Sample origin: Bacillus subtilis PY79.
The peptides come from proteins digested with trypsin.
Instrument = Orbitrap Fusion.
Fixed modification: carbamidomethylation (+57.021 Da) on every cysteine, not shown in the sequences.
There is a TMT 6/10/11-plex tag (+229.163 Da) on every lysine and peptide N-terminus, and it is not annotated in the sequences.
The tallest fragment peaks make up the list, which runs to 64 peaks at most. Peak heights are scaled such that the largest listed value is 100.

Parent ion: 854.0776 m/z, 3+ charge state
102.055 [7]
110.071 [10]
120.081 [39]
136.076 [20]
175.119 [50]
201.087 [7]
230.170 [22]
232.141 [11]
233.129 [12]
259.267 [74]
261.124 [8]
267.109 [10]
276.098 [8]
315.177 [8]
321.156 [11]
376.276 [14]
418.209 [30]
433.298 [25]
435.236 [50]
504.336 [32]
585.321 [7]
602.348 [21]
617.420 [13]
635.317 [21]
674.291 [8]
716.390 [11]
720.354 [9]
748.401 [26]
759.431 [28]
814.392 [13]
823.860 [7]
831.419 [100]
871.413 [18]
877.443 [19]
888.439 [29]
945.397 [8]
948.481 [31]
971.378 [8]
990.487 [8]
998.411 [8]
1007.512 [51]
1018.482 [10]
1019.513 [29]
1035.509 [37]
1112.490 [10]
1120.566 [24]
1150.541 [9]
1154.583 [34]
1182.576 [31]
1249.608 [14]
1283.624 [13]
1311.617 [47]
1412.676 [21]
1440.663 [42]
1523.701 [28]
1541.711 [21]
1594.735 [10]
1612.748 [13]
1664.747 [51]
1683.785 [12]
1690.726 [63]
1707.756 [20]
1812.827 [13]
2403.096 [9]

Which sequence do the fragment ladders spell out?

The precursor at m/z 854.0776 with charge 3+ has a neutral mass of 2559.211 Da.

Starting from water plus a proton (19.018), the y series reads from the C-terminus:
y1 175.119: +156.101 = R
y3 435.236: +260.117 = a gap that could be L/I + M(+15.99), or P + Y
y5 635.317: +200.081 = a gap that could be A + E
y6 748.401: +113.084 = L/I
y7 877.443: +129.042 = E
y8 948.481: +71.038 = A
y9 1019.513: +71.032 = A
y10 1120.566: +101.053 = T
y11 1249.608: +129.042 = E
MH+ exceeds the last y ion by 1310.61, corresponding to a gap, not read here

b series, N-terminal residue first, counted from a proton (1.007):
b? 602.348: +601.341 = possibly W + W, after taking off the terminal +229.16
b? 716.390: +114.042 = N
b? 831.419: +115.029 = D
b? 888.439: +57.020 = G
b? 1035.509: +147.070 = F
b? 1182.576: +147.067 = F
b? 1311.617: +129.041 = E
b? 1440.663: +129.046 = E
b? 1541.711: +101.048 = T
b? 1612.748: +71.037 = A
b? 1683.785: +71.037 = A
b? 1812.827: +129.042 = E

Partial sequence: {601.341}NDGFFEETAAEL{200.081}{260.117}R. Leu and Ile weigh the same, so both are written L.

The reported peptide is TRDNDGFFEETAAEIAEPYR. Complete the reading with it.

Gap 601.341 -> [TMT6plex]-TRD (601.339)
Gap 200.081 -> AE (200.080)
Gap 260.117 -> PY (260.116)
Whole peptide: calculated 2559.208 Da, measured 2559.211.

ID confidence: near certain, 99%
Fragment annotation: E immonium 102.055, F immonium 120.081, Y immonium 136.076, y1 175.119, AE internal 201.087, whole tag 230.170, PY-28 internal 233.129, PY internal 261.124, y2-17 321.156, y3-17 418.209, y3 435.236, b3-17 585.321, b3 602.348, y5 635.317, b4 716.390, y6 748.401, b5-17 814.392, b5 831.419, b6-17 871.413, y7 877.443, b6 888.439, y8 948.481, a7 1007.512, b7-17 1018.482, y9 1019.513, b7 1035.509, y10 1120.566, a8 1154.583, b8 1182.576, y11 1249.608, a9 1283.624, b9 1311.617, a10 1412.676, b10 1440.663, b11-18 1523.701, b11 1541.711, b12-18 1594.735, b12 1612.748, b13 1683.785, b14 1812.827